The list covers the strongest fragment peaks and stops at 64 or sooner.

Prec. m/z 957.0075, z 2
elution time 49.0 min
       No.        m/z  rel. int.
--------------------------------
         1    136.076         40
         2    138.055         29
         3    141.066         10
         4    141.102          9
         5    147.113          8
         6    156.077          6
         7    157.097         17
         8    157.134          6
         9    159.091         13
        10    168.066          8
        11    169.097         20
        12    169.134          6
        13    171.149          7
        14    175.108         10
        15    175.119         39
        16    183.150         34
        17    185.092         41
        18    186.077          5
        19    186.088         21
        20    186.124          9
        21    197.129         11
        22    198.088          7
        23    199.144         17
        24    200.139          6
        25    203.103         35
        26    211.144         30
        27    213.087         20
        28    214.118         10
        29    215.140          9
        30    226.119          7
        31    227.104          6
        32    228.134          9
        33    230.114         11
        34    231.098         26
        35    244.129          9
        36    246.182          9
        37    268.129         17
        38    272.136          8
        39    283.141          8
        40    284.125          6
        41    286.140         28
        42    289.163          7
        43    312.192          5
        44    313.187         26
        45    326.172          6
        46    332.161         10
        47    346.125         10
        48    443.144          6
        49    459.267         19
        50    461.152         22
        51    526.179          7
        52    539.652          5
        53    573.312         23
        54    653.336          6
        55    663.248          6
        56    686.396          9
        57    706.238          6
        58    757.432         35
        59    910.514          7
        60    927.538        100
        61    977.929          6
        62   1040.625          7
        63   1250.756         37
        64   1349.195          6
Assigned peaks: 175.119 (y1 +R), 289.163 (y2 +N), 459.267 (y4 +GL), 573.312 (y5 +N), 686.396 (y6 +L), 757.432 (y7 +A), 927.538 (y9 +GL), 1040.625 (y10 +I), 1250.756 (y12 +PL), 203.103 (b2 +TT), 663.248 (b6), 272.136 (y2-NH3), 910.514 (y9-NH3), 185.092 (b2-H2O), 286.140 (b3-H2O), 175.108 (a2), 183.150 (int. PL-CO), 200.139 (int. LN-CO), 211.144 (int. PL), 213.087 (int. DP), 228.134 (int. LN), 231.098 (int. TE), 326.172 (int. DPL), 346.125 (int. TED), 461.152 (int. TEDD)
Peptide candidates:
1. TTTEDDPLIGLALNGLNR (confidence 99%)
Calculated monoisotopic mass: 1911.9902 Da
Precursor mass error: +5.4 ppm
Explained intensity: 58%
Cleavages seen: 10 of 17
Organism: Vibrio anguillarum
Measured neutral mass: 1912.000 Da

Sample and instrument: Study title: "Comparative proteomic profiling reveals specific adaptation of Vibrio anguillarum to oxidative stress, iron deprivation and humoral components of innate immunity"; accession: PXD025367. Sample source (organism): Vibrio anguillarum. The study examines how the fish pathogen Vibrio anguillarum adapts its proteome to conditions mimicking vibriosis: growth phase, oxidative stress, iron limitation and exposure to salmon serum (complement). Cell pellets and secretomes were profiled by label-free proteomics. enzyme=trypsin. Run on Q Exactive, fragmented with HCD.